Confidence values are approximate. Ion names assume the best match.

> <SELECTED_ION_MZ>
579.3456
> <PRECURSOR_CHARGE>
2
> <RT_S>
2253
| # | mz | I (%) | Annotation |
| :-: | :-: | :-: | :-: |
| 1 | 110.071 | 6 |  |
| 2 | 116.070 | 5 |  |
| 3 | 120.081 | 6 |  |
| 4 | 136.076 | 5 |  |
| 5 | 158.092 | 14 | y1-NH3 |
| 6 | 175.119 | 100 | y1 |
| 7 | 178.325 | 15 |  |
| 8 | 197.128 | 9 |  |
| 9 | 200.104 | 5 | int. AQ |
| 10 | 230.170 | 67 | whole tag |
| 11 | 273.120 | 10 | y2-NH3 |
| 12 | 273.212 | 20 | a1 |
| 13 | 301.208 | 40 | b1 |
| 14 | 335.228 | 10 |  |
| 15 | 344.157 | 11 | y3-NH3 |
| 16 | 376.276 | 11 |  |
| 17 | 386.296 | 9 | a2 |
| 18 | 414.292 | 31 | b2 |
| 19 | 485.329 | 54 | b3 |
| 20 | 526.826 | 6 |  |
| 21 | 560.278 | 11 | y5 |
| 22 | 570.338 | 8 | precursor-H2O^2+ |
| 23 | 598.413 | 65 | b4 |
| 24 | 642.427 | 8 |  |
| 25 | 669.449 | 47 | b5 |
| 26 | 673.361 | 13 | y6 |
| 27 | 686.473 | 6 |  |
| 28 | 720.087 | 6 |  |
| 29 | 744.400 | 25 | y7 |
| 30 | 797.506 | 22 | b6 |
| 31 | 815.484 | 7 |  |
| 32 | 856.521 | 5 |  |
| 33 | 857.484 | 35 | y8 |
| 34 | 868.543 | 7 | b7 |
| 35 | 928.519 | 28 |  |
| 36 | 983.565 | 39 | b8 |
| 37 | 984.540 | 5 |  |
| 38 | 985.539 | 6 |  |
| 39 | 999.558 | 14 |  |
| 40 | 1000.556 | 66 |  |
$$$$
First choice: [+229.1629]-ALALAQADR
Match probability: 99%
PTMs: a TMT 6/10/11-plex tag on the N-terminus | Elemental formula: C47[13C]4H89N14[15N]O15 | Monoisotopic mass: 1156.6767 Da | Explained intensity: 74% | Bond coverage: 8 of 8

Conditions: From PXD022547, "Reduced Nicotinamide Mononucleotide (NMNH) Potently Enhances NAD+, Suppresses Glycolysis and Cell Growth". The sample is from Homo sapiens. Recorded for this sample: material: cultured cells. Proteolytic enzyme: trypsin. Mass spectrometer Orbitrap Fusion Lumos, fragmentation HCD.